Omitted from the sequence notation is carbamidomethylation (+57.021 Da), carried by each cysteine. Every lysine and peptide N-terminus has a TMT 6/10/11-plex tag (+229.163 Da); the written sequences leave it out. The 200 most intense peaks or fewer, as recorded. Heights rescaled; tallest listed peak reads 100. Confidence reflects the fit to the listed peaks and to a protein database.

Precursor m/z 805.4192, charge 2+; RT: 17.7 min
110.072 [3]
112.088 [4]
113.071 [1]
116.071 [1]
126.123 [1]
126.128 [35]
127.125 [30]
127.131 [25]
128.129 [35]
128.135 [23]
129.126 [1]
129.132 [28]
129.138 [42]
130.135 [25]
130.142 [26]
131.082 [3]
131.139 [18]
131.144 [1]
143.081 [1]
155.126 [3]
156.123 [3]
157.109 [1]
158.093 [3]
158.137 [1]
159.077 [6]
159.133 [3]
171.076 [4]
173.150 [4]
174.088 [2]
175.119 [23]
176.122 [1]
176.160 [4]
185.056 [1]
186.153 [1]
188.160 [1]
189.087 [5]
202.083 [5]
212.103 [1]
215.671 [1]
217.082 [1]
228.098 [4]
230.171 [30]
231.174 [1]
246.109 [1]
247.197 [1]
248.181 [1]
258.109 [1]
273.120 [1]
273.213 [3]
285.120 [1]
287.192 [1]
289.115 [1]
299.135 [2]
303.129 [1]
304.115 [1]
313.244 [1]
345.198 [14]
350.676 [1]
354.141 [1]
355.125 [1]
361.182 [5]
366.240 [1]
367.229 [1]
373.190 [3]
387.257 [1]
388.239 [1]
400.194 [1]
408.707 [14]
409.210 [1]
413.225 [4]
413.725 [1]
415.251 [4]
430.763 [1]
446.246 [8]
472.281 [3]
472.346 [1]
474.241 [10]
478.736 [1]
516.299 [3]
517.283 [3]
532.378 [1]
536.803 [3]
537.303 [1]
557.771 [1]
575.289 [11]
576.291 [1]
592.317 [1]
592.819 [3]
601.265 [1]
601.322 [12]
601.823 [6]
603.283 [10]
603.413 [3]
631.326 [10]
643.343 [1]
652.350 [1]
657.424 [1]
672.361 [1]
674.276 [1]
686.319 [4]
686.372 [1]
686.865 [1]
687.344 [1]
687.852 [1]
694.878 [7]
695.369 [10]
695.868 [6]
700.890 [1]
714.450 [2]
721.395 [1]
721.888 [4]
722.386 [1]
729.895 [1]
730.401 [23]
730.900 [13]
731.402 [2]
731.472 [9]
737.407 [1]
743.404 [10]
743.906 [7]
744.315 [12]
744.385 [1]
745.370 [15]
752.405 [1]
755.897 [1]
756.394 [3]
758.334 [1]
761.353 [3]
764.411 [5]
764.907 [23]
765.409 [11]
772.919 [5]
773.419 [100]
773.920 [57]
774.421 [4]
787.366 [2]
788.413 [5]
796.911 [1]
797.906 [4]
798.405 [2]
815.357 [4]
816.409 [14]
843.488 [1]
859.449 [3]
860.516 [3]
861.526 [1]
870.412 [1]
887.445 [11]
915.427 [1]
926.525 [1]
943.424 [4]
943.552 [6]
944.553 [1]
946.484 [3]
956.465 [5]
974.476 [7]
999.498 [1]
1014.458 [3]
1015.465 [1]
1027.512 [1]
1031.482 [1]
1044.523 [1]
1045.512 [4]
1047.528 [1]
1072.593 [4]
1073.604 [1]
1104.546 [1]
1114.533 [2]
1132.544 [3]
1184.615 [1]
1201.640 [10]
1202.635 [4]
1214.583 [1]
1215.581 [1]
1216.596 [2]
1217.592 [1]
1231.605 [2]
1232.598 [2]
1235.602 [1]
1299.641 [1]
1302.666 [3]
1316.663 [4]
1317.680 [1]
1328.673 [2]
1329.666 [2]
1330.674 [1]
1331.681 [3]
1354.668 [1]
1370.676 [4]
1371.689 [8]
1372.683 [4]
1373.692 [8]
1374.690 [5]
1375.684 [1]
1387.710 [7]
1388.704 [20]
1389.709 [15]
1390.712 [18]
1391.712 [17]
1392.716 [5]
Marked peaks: y1 +R 175.119, y2 +K 532.378, y3 +A 603.413, y4 +Q 731.472, y4++ 366.240, y5 +E 860.516, y5++ 430.763, b1 +D 345.198, b2 +E 474.241, b3 +E 603.283, y1-H2O 157.109, y1-NH3 158.093, y4-NH3 714.450, y5-NH3 843.488, y6-CH4SO 943.552, y7-CH4SO 1072.593, y8-CH4SO 1201.640, b4-CH4SO 686.319, b6-CH4SO 943.424, b7-CH4SO 1014.458, a2 446.246, a3 575.289, parent-CH4SO++ 773.419, parent-NH3++ 796.911, Imm-R-NH3 112.088, whole tag 230.171, tag reporter 126.123, tag reporter 126.128, tag reporter 127.125, tag reporter 127.131, tag reporter 128.129, tag reporter 128.135, tag reporter 129.126, tag reporter 129.132, tag reporter 129.138, tag reporter 130.135, tag reporter 130.142, tag reporter 131.139, tag reporter 131.144, y1 13C 176.122, whole tag 13C 231.174, a3 13C 576.291, parent-CH4SO++ 13C 773.920, parent-CH4SO++ 13C2 774.421, y5 13C 861.526, y6-CH4SO 13C 944.553, b7-CH4SO 13C 1015.465, y7-CH4SO 13C 1073.604, y8-CH4SO 13C 1202.635
Best hit: DEEM[Oxidation]EQAKR, probability 0.90
Molecular formula: C60[13C]8H114N16[15N]2O24S
Share of listed intensity explained: 53%
Bond coverage: 8 of 8
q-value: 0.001
Neutral mass: 1608.824 Da

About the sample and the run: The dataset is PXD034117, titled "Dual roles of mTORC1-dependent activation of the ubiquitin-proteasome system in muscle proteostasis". The sample under study is from Mus musculus. Recorded for this sample: material: skeletal muscle. Protease used: trypsin. Note that the instrument was Q Exactive HF.